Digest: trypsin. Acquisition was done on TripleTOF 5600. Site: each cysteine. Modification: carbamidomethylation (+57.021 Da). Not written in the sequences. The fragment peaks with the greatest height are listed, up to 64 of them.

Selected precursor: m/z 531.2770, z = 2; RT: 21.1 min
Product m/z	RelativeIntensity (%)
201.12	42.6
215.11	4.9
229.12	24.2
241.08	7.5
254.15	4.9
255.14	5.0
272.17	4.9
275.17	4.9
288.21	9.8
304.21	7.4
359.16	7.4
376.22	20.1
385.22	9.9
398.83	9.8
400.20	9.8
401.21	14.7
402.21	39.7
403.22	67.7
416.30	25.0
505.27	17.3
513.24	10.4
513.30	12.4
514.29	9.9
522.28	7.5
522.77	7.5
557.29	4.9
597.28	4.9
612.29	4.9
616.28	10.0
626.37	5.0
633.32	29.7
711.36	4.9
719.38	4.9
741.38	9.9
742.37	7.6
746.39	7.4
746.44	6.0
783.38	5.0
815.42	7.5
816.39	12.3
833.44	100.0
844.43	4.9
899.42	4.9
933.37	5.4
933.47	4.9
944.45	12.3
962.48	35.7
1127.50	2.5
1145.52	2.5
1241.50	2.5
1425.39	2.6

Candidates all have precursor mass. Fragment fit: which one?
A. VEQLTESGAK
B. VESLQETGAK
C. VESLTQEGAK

It is B, VESLQETGAK. The number of matched b and y ions is 4 for A, 7 for B and 5 for C.

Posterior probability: 99%
Matched peaks: 833.44: y8; 201.12: a2; 962.48: y9; 633.32: y6; 229.12: b2; 376.22: y4; 522.28: p-H2O²⁺; 522.77: p-NH3²⁺; 815.42: y8-H2O; 359.16: QET internal; 275.17: y3; 557.29: b5